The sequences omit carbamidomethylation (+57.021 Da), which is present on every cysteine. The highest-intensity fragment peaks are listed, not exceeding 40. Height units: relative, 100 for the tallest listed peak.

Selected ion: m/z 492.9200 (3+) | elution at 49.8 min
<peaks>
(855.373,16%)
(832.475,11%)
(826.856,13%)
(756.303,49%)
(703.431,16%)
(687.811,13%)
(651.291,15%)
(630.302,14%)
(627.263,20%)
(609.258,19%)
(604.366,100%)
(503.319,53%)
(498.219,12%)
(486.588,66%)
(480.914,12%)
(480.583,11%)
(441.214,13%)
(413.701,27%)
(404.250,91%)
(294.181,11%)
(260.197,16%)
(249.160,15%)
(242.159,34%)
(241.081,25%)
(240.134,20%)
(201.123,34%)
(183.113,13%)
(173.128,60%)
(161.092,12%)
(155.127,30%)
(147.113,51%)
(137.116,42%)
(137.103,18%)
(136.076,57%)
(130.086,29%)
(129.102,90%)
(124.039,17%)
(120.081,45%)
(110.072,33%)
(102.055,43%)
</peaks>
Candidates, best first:
#1 Q[Deamidated]EEKEEVTVGSLK - 99%
Modified residues: deamidation on Q1
Molecular formula: C62H105N15O26
Mass error: +1.8 ppm
Explained intensity: 58%
Bond coverage: 7 of 12
Source protein: Stimulator of interferon genes protein (STING1, Q86WV6)
Species: Homo sapiens
Neutral mass: 1475.738 Da
Order taken from the database: Q1-E5, G10-S11
Peak identities: 102.055 (a1), 129.102 (y1-18), 130.086 (y1-17), 147.113 (y1), 173.128 (int(VT-28)), 183.113 (int(VT-18)), 201.123 (int(VT)), 241.081 (b2-18), 260.197 (y2), 404.250 (y4), 498.219 (b4-18), 503.319 (y5), 604.366 (y6), 627.263 (b5-18), 703.431 (y7), 756.303 (b6-18), 832.475 (y8), 855.373 (b7-18)

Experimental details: This sample is of Homo sapiens origin. Enzymatic digestion was performed using trypsin. Spectra were acquired by HCD fragmentation.